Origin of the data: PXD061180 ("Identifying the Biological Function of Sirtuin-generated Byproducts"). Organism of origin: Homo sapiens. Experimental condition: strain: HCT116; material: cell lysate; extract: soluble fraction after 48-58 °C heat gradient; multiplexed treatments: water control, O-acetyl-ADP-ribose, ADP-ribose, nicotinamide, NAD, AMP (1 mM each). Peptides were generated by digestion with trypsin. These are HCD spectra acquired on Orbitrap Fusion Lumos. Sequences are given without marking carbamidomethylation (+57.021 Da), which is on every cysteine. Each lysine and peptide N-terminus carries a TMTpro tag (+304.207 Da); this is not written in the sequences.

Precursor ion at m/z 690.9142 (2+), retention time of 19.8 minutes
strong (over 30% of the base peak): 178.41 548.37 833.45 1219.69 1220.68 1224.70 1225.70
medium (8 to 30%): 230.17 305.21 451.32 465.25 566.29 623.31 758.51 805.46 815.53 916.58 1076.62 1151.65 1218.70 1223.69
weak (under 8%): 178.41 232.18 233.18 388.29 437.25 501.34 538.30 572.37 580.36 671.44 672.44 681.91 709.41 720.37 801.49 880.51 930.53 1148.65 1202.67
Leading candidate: CTGPLPK [confident, 99%]
Mods: only the fixed ones | Formula: C49[13C]14H107N11[15N]4O16S | Share of listed intensity explained: 46% | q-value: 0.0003 | Source protein: Sorting nexin-9 (SNX9, Q9Y5X1) | Location: 427-433 | Species: Homo sapiens | Measured neutral mass: 1379.814 Da
Peak assignments: 451.32: y1 | 548.37: y2 | 758.51: y4 | 815.53: y5 | 916.58: y6 | 465.25: b1 | 566.29: b2 | 623.31: b3 | 720.37: b4 | 833.45: b5 | 437.25: a1 | 538.30: a2 | 805.46: a5 | 681.91: precursor-H2O++ | 305.21: whole tag